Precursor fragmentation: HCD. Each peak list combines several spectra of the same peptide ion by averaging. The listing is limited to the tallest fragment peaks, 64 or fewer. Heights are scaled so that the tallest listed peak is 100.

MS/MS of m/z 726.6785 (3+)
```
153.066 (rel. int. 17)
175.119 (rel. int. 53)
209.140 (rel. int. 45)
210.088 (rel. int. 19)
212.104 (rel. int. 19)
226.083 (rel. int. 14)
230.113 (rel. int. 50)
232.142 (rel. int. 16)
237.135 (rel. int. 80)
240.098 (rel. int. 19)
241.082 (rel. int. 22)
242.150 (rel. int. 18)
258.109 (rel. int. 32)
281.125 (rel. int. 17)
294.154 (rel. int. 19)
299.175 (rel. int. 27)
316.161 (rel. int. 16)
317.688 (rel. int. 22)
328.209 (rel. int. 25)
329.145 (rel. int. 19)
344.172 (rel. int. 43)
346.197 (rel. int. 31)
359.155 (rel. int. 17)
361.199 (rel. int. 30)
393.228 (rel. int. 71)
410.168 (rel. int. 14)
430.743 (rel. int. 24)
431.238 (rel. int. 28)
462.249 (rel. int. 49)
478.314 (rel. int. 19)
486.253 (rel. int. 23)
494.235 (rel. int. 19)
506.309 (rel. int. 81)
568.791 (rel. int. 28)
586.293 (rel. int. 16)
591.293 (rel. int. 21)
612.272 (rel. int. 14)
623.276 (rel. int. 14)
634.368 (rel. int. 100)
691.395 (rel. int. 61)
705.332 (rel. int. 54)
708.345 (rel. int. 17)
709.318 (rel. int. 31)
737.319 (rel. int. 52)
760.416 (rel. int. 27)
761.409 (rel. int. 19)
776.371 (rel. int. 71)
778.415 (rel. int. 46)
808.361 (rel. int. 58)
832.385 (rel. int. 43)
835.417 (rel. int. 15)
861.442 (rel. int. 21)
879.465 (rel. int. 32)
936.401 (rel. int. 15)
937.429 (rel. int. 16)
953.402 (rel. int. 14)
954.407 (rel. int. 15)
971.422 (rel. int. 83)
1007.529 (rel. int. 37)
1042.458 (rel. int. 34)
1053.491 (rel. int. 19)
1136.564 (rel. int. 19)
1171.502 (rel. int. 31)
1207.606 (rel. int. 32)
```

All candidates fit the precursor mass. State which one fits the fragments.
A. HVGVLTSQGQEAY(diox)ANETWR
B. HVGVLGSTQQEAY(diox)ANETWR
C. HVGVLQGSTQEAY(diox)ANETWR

(C)
b and y ions matched in the spectrum: 18 for A, 19 for B and 23 for C.

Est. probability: 99%
Explained peaks: 175.12 (y1), 209.14 (a2), 212.10 (internal TQ-18), 230.11 (internal TQ), 237.14 (b2), 240.10 (internal QE-18), 242.15 (internal LQ), 258.11 (internal QE), 294.15 (b3), 299.18 (internal LQG), 317.69 (b6^2+), 329.15 (internal QEA), 344.17 (y2-17), 346.20 (b7^2+), 359.16 (internal TQE), 361.20 (y2), 393.23 (b4), 431.24 (b9-18^2+), 462.25 (y3), 478.31 (a5), 506.31 (b5), 568.79 (b11^2+), 591.29 (y4), 634.37 (b6), 691.40 (b7), 705.33 (y5), 760.42 (b8-18), 761.41 (b8-18 13C), 776.37 (y6), 778.42 (b8), 879.47 (b9), 953.40 (y7-18), 954.41 (y7-17), 971.42 (y7), 1007.53 (b10), 1042.46 (y8), 1136.56 (b11), 1171.50 (y9), 1207.61 (b12)